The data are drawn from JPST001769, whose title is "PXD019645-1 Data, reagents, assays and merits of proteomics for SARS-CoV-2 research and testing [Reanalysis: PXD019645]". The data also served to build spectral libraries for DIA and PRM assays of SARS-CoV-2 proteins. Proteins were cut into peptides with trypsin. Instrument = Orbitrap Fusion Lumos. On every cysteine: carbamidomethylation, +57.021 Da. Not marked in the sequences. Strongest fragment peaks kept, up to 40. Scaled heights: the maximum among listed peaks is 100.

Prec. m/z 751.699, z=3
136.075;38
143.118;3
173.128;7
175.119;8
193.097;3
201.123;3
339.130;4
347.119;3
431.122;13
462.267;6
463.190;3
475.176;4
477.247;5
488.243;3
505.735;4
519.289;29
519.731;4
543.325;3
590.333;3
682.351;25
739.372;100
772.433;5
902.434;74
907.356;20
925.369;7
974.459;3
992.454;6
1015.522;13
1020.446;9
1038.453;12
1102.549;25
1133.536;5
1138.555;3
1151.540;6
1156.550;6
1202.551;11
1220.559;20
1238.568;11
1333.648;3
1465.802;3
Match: EGDM(ox)PIHELLSLYGYGSTVR (near certain, 99%)
Calculated monoisotopic mass: 2252.0783 Da | Matched intensity: 88% | Order not shown by the fragments: E1-E8, S17-V19
What each peak is:
| m/z | ion |
|---|---|
| 175.119 | y1 |
| 462.267 | y4 |
| 519.289 | y5 |
| 682.351 | y6 |
| 739.372 | y7 |
| 902.434 | y8 |
| 1015.522 | y9 |
| 1102.549 | y10 |
| 925.369 | b8 |
| 463.190 | b8++ |
| 1038.453 | b9 |
| 519.731 | b9++ |
| 1151.540 | b10 |
| 1238.568 | b11 |
| 431.122 | b4-H2O |
| 907.356 | b8-H2O |
| 974.459 | b9-CH4SO |
| 1020.446 | b9-H2O |
| 1133.536 | b10-H2O |
| 1220.559 | b11-H2O |
| 1333.648 | b12-H2O |
| 173.128 | int LS-CO |
| 201.123 | int LS |
| 477.247 | int PIHE |
| 590.333 | int PIHEL |
| 136.075 | immonium Y |